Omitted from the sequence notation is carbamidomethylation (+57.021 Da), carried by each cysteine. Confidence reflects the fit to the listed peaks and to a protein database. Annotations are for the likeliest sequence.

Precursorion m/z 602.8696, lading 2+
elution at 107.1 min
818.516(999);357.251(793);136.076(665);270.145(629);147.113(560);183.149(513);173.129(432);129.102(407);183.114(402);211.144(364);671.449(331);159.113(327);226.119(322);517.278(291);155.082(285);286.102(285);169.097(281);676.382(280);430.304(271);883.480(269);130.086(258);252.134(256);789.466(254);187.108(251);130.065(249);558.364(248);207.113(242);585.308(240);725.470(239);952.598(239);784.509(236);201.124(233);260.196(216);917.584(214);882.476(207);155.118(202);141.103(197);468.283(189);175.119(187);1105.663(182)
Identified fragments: 129.102 = y1-H2O, 130.086 = y1-NH3, 147.113 = y1, 159.113 = a2, 169.097 = b2-H2O, 187.108 = b2, 260.196 = y2, 270.145 = b3-H2O, 430.304 = y4, 558.364 = y5, 671.449 = y6, 818.516 = y7, 917.584 = y8, 1105.663 = y10
Best hit: VSTVFLQGLLK (confidence 0.99)
Molecular formula: C57H97N13O15
Share of listed intensity explained: 39%
Backbone bonds with an ion: 9 of 10
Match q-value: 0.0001
From protein: Proteasome-associated protein ECM29-like protein (A0A8R2R823)
Residues: 366-376
Taxon: Bombyx mori

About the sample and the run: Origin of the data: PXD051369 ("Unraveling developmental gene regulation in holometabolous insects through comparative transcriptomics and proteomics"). The specimen is from Bombyx mori. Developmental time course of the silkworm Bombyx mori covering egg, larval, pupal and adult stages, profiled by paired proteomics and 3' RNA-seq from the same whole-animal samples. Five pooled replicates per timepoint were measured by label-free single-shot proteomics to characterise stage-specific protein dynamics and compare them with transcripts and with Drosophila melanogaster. The digesting enzyme was trypsin. For these measurements the instrument was Orbitrap Exploris 480 and fragmentation was done by HCD.